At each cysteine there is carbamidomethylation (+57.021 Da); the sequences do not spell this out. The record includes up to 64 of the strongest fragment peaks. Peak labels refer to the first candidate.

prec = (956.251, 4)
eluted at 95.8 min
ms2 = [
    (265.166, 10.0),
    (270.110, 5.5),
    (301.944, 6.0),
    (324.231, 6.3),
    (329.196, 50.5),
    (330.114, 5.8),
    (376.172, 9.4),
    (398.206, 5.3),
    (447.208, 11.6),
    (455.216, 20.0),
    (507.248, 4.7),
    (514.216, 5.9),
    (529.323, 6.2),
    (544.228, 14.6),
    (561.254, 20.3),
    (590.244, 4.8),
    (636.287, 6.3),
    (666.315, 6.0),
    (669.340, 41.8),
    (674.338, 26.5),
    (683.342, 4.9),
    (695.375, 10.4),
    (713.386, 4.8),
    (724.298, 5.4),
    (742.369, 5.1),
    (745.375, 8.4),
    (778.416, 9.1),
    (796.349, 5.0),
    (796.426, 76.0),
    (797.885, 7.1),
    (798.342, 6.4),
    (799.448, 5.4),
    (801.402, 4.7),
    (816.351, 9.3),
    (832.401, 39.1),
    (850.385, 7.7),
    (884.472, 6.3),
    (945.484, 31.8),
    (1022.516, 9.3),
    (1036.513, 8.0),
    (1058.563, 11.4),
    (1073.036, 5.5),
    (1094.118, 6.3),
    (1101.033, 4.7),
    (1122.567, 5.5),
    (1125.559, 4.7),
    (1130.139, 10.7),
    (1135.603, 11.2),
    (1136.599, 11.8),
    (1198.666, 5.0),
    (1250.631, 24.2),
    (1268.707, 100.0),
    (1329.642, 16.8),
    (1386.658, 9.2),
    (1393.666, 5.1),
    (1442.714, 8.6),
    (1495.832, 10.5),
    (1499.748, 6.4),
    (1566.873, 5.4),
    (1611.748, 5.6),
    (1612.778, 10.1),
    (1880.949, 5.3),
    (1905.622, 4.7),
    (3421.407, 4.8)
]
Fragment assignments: 329.20: y3 +GPR; 669.34: y6 +PQD; 832.40: y7 +Y; 945.48: y8 +L; 1058.56: y9 +L; 1268.71: y11 +PL; 1495.83: y13 +NI; 1566.87: y14 +A; 683.34: b6; 796.43: b7 +I; 1022.52: b9 +PE; 1135.60: b10 +L; 1250.63: b11 +D; 1611.75: b14 +MTE; 1880.95: b17 +VVA; 666.32: b6-NH3; 778.42: b7-H2O; 797.89: b14-NH3 2+; 270.11: internal DGP; 324.23: internal IPL; 376.17: internal PFM; 447.21: internal APFM; 455.22: internal PELD; 561.25: internal PFMAN; 674.34: internal PFMANI; 1136.60: b10 isotope
Ranked matches: {"[Gln->pyro-Glu]-QLESNKIPELDMTEVVAPFMANIPLLLYPQDGPR": 0.90}
Mods: cyclisation to pyroglutamate on the N-terminus
Molecular formula: C173H273N41O52S2
Theoretical neutral mass: 3820.9420 Da
Explained intensity: 68%
Bond coverage: 15 of 33
Protein: Prosaposin (PSAP, P07602)
Organism: Homo sapiens

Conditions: Origin (species): Homo sapiens. Sample conditions: strain: MDA-MB-231; material: conditioned medium (secretome); health: breast cancer; time: 48 h conditioning. Digestion: trypsin. MS instrument: Q Exactive HF.